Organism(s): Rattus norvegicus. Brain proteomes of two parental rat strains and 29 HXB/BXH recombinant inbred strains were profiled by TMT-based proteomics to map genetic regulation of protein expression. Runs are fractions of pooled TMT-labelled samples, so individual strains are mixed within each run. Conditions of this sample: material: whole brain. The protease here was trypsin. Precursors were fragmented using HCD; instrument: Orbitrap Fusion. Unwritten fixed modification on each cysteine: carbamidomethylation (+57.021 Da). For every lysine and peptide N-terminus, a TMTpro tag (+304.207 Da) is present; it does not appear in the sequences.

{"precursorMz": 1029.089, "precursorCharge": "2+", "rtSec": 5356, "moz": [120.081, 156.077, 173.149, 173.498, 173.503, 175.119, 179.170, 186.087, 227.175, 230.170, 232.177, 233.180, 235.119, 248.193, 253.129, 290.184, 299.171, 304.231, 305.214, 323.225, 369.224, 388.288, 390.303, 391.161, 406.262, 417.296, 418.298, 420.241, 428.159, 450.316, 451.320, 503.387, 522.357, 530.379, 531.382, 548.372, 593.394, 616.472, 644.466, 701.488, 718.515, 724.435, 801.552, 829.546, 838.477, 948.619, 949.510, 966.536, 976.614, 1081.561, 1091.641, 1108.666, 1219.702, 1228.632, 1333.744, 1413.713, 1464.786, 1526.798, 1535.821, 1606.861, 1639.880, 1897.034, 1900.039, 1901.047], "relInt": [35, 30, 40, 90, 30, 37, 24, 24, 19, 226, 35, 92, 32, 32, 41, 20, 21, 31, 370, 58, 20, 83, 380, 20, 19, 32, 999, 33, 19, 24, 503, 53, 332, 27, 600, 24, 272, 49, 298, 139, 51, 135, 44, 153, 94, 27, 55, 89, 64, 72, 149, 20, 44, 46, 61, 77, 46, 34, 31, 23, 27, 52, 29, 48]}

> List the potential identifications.
IILGQFDQNMAAK
Probability: 99%

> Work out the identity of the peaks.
{"immonium F": 120.081, "internal GQ": 186.087, "internal IL": 227.175, "internal LGQ": 299.171, "intact tag": 305.214, "a1": 390.303, "internal QFD": 391.161, "b1": 418.298, "y1": 451.320, "a2": 503.387, "y2": 522.357, "b2": 531.382, "y3": 593.394, "a3": 616.472, "b3": 644.466, "b4": 701.488, "y4": 724.435, "a5": 801.552, "b5": 829.546, "y5": 838.477, "a6": 948.619, "y6-NH3": 949.510, "y6": 966.536, "b6": 976.614, "y7": 1081.561, "b7": 1091.641, "b8": 1219.702, "y8": 1228.632, "b9": 1333.744, "y10": 1413.713, "b10": 1464.786, "y11": 1526.798, "b11": 1535.821, "b12": 1606.861, "y12": 1639.880}